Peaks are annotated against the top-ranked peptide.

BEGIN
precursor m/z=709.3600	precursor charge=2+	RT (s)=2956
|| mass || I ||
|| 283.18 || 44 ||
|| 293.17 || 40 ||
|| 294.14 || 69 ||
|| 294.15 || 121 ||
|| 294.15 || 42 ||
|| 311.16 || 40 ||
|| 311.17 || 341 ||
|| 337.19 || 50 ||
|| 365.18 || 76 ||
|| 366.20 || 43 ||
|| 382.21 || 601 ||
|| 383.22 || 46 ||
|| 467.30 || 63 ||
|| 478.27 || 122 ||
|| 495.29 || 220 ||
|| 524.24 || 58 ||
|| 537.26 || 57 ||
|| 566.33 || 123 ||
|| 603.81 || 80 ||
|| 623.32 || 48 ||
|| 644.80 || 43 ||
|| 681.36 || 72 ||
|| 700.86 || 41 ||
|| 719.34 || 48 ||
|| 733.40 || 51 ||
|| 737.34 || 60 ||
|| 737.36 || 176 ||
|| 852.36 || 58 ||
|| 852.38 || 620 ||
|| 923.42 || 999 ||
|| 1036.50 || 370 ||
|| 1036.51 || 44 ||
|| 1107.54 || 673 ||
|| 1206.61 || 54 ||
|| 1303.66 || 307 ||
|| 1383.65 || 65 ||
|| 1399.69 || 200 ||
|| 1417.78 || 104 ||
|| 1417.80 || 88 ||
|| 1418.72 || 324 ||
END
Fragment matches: 524.24 -> y4 | 623.32 -> y5 +V | 737.36 -> y6 +N | 852.38 -> y7 +N(+0.98) | 923.42 -> y8 +A | 1036.50 -> y9 +I | 1107.54 -> y10 +A | 1206.61 -> y11 +V | 603.81 -> y11(2+) | 1303.66 -> y12 +P | 311.17 -> b3 +NPV | 382.21 -> b4 +A | 495.29 -> b5 +I | 566.33 -> b6 +A | 681.36 -> b7 +N(+0.98) | 294.15 -> b3-NH3 | 365.18 -> b4-NH3 | 478.27 -> b5-NH3 | 283.18 -> a3 | 467.30 -> a5
Proposed peptide: NPVAIAN(+0.98)NVYADR [0.98]
Elemental formula: C61H96N18O21
Monoisotopic mass: 1416.6997 Da
Precursor mass error: +4.0 ppm
Intensity explained: 77%
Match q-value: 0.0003
Protein: Endolysin (A0A6M4B769)
Precursor neutral mass: 1416.705 Da

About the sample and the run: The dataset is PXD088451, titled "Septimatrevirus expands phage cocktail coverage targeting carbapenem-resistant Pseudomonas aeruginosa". Protein digestion was performed with trypsin. The instrument was timsTOF HT.